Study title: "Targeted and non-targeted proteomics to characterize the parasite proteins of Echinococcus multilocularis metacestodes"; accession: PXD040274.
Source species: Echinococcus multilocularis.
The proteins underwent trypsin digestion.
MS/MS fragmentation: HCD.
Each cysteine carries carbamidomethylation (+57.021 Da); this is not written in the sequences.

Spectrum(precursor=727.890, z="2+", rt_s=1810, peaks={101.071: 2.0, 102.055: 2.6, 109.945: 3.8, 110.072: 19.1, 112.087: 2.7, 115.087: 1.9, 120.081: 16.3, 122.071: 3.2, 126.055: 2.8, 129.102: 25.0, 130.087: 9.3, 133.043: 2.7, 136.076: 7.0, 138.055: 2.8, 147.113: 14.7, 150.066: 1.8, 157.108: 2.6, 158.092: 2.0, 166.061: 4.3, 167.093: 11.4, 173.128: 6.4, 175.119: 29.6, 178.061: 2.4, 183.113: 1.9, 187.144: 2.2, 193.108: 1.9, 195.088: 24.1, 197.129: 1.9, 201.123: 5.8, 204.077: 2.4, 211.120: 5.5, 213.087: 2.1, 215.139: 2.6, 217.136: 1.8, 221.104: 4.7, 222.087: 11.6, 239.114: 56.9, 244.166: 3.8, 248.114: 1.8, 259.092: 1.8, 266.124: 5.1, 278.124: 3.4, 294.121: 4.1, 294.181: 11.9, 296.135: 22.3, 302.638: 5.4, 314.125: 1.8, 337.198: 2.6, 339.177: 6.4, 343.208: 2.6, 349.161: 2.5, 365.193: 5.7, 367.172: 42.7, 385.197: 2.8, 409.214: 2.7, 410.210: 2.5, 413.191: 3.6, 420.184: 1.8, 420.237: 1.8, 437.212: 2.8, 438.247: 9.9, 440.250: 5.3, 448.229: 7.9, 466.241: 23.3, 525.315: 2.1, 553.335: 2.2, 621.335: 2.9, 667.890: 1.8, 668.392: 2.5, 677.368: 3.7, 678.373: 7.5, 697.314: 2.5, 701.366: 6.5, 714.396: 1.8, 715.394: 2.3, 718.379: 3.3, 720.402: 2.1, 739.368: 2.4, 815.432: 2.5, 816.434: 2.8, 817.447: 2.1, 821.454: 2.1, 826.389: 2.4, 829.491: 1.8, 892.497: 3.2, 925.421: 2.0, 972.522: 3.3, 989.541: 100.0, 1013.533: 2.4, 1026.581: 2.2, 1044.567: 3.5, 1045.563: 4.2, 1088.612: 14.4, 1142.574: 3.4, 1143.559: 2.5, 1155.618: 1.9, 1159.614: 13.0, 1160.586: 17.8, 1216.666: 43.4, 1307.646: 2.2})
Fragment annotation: 110.07 [immonium H] | 112.09 [immonium R-NH3] | 120.08 [immonium F] | 157.11 [y1-H2O] | 158.09 [y1-NH3] | 167.09 [internal HG-CO] | 173.13 [internal TV-CO] | 175.12 [y1] | 183.11 [internal TV-H2O] | 195.09 [internal HG] | 197.13 [internal VP] | 201.12 [internal TV] | 211.12 [a2] | 221.10 [b2-H2O] | 239.11 [b2] | 266.12 [internal HGA] | 278.12 [b3-H2O] | 296.14 [b3] | 339.18 [a4] | 349.16 [b4-H2O] | 365.19 [internal HGAV] | 367.17 [b4] | 420.18 [y3-NH3] | 437.21 [y3] | 438.25 [a5] | 440.25 [internal PATVA] | 448.23 [b5-H2O] | 466.24 [b5] | 553.34 [internal PATVAI] | 621.34 [y5] | 677.37 [y13^2] | 720.40 [y6] | 816.43 [b9-H2O] | 821.45 [y7] | 972.52 [y9-NH3] | 989.54 [y9] | 1088.61 [y10] | 1216.67 [y12]
Rank 1: THGAVPATVAIFDR (prob. 99%)
Modified residues: none
Chemical formula: C65H103N19O19
Explained intensity: 66%
Backbone bonds with an ion: 10 of 13
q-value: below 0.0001
Organism: Echinococcus multilocularis
Neutral mass: 1453.765 Da
Order taken from the database: P6-A7, A10-I11, F12-D13